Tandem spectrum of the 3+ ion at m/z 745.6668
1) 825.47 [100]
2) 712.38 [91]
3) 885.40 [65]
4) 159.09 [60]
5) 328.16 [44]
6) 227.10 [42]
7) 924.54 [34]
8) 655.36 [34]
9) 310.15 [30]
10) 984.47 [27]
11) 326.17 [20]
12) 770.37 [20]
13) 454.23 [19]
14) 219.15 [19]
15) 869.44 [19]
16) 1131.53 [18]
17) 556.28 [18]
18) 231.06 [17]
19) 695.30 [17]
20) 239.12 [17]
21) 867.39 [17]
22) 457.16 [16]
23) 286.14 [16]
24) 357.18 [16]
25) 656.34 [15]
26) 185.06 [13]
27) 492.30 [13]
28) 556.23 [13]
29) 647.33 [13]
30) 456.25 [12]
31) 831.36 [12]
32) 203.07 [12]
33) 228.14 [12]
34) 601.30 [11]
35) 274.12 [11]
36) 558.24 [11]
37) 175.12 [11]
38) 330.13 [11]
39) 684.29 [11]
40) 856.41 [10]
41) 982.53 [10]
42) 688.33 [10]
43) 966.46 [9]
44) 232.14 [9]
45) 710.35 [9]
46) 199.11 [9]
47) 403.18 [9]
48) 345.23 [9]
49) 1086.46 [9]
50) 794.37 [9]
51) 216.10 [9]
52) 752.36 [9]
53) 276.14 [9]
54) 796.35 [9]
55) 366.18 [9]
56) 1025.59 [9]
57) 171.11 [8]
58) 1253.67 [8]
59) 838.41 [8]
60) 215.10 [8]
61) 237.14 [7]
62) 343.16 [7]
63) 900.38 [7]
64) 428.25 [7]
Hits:
1. DDPEVQFSWFVDDVEVHTA [0.99]
Elemental formula: C101H139N23O35
Calculated monoisotopic mass: 2233.9804 Da
Mass error: -0.8 ppm
Matched intensity: 44%
Bonds covered: 11 of 18
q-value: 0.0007
Cleavage: one end was not made by the enzyme
Order not fixed by the main ion series: P3-E4, S8-W9, D13-V14, E15-V16, H17-A19
Assignments:
1) 825.47 [100] "?"
2) 712.38 [91] "?"
3) 885.40 [65] "y8+"
4) 159.09 [60] "Imm-W"
5) 328.16 [44] "y3+"
6) 227.10 [42] "?"
7) 924.54 [34] "?"
8) 655.36 [34] "?"
9) 310.15 [30] "y3-H2O+"
10) 984.47 [27] "y9+"
11) 326.17 [20] "int(PEV)"
12) 770.37 [20] "y7+"
13) 454.23 [19] "int(PEVQ)"
14) 219.15 [19] "?"
15) 869.44 [19] "?"
16) 1131.53 [18] "y10+"
17) 556.28 [18] "y5+"
18) 231.06 [17] "b2+"
19) 695.30 [17] "?"
20) 239.12 [17] "?"
21) 867.39 [17] "y8-H2O+"
22) 457.16 [16] "b4+"
23) 286.14 [16] "?"
24) 357.18 [16] "int(EVQ)"
25) 656.34 [15] "?"
26) 185.06 [13] "?"
27) 492.30 [13] "?"
28) 556.23 [13] "b5+"
29) 647.33 [13] "?"
30) 456.25 [12] "?"
31) 831.36 [12] "b7+"
32) 203.07 [12] "a2+"
33) 228.14 [12] "?"
34) 601.30 [11] "int(PEVQF)"
35) 274.12 [11] "?"
36) 558.24 [11] "?"
37) 175.12 [11] "?"
38) 330.13 [11] "int(VDD)"
39) 684.29 [11] "b6+"
40) 856.41 [10] "?"
41) 982.53 [10] "?"
42) 688.33 [10] "int(PEVQFS)"
43) 966.46 [9] "y9-H2O+"
44) 232.14 [9] "?"
45) 710.35 [9] "?"
46) 199.11 [9] "?"
47) 403.18 [9] "?"
48) 345.23 [9] "?"
49) 1086.46 [9] "b9-H2O+"
50) 794.37 [9] "?"
51) 216.10 [9] "?"
52) 752.36 [9] "y7-H2O+"
53) 276.14 [9] "?"
54) 796.35 [9] "?"
55) 366.18 [9] "int(EVH)"
56) 1025.59 [9] "?"
57) 171.11 [8] "?"
58) 1253.67 [8] "?"
59) 838.41 [8] "?"
60) 215.10 [8] "?"
61) 237.14 [7] "?"
62) 343.16 [7] "?"
63) 900.38 [7] "b8-H2O+"
64) 428.25 [7] "?"

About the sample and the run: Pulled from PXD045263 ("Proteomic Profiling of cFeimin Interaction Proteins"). Derived from Homo sapiens. Sample details: strain: HSkMC; material: skeletal muscle cells; genotype: overexpression of Flag-tagged cFeimin; treatment: adenoviral infection; bait Flag-cFeimin; time: 48 h differentiation; extract: anti-Flag (DYKDDDK) agarose pull-down; fraction: gel region 50-75 kDa. The protease used was trypsin. For these measurements the instrument was Orbitrap Fusion and fragmentation was done by HCD.